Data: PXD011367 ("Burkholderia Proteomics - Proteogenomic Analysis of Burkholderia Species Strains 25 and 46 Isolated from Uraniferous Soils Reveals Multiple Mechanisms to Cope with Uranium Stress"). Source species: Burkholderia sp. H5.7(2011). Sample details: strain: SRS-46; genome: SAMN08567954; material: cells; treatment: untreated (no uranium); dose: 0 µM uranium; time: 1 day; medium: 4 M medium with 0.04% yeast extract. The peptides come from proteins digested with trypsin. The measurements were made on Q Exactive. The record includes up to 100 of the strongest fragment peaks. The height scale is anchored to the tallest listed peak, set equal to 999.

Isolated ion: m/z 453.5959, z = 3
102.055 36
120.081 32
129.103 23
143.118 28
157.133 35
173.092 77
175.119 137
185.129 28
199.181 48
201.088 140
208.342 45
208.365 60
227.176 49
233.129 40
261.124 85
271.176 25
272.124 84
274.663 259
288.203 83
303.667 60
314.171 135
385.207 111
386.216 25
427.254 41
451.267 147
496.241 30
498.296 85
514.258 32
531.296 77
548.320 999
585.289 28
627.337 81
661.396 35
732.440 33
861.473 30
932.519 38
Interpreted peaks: y1 = 175.12 | y2 = 288.20 | y3 = 451.27 | y4 = 548.32 | y4++ = 274.66 | y5 = 661.40 | y6 = 732.44 | y7 = 861.47 | y8 = 932.52 | b2 = 201.09 | b3 = 314.17 | b4 = 427.25 | b5 = 498.30 | b6 = 627.34 | y2-NH3 = 271.18 | y4-NH3 = 531.30 | a2 = 173.09 | int LA-CO = 157.13 | int LA = 185.13 | int IL-CO = 199.18 | int IL = 227.18 | int PY-CO = 233.13 | int PY = 261.12 | int AEA = 272.12 | int LAEA = 385.21 | immonium E = 102.06
Proposed sequence: AEILAEALPYIR (0.99)
Molecular formula: C63H103N15O18; Calculated monoisotopic mass: 1357.7606 Da; Bonds covered: 10 of 11; Neutral mass: 1357.766 Da; Order not fixed by the main ion series: A1-E2